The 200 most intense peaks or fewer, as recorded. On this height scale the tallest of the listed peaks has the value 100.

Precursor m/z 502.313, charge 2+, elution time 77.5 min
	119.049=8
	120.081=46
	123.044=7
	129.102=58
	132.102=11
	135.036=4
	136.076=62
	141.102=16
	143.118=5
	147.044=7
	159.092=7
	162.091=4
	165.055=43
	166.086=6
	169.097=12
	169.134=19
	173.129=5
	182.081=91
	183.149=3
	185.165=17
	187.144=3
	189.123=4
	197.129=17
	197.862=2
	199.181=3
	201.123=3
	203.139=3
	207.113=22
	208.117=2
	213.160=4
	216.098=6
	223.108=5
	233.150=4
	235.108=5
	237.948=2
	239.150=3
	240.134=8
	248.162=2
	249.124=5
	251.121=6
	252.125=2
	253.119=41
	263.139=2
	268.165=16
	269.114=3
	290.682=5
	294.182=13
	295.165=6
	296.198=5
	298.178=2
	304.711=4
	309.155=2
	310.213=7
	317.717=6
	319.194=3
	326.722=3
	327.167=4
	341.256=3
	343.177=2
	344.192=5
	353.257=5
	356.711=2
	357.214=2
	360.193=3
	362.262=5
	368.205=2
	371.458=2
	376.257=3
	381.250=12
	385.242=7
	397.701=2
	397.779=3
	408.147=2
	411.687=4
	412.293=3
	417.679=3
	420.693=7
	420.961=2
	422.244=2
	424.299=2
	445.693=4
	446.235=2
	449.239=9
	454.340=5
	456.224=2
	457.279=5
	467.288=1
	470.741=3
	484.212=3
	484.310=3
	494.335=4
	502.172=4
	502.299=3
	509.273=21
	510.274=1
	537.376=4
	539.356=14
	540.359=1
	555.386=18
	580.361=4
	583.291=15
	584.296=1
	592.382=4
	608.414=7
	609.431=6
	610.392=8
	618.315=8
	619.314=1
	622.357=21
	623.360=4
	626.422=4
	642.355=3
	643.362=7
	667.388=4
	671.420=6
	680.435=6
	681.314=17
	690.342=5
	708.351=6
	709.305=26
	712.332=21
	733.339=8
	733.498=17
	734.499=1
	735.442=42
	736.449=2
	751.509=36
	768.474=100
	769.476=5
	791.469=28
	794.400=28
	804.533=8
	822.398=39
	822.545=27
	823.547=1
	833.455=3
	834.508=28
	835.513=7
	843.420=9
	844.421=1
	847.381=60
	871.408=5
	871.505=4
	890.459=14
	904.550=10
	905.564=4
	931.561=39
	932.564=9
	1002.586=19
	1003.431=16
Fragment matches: 182.081 (y1); 253.119 (y2); 449.239 (y4); 791.469 (y7); 904.550 (y8); 213.160 (b2); 341.256 (b3); 454.340 (b4); 555.386 (b5); 326.722 (b6++); 751.509 (b7); 376.257 (b7++); 822.545 (b8); 235.108 (y2-H2O); 537.376 (b5-H2O); 317.717 (b6-H2O++); 733.498 (b7-H2O); 804.533 (b8-H2O); 185.165 (a2); 298.178 (internal-TPV); 136.076 (immonium Y); 734.499 (b7-H2O isotope); 823.547 (b8 isotope)
Interpretation: VLKLTPVAY
Est. probability: 0.99
Next best: none in contention
Monoisotopic mass: 1002.6114 Da | Cleavages seen: 8 of 8 | Residues whose order the peaks leave open: none
Likely co-fragmented peptide: APVLLSQKF/2 at m/z 501.80, with 166.086 (y1); 169.097 (b2); 268.165 (b3); 294.182 (y2); 381.250 (b4); 422.244 (y3); 494.335 (b5); 509.273 (y4); 622.357 (y5); 735.442 (y6); 834.508 (y7); 931.561 (y8)

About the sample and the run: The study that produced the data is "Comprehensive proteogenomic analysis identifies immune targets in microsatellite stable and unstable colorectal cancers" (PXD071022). Source species: Homo sapiens. Sample details: material: primary tumor tissue (colon); clinical group: colorectal adenocarcinoma; extract: HLA class I peptides (W6/32 immunoprecipitation). The peptides were analyzed without enzymatic digestion. The instrument in this experiment was Orbitrap Ascend.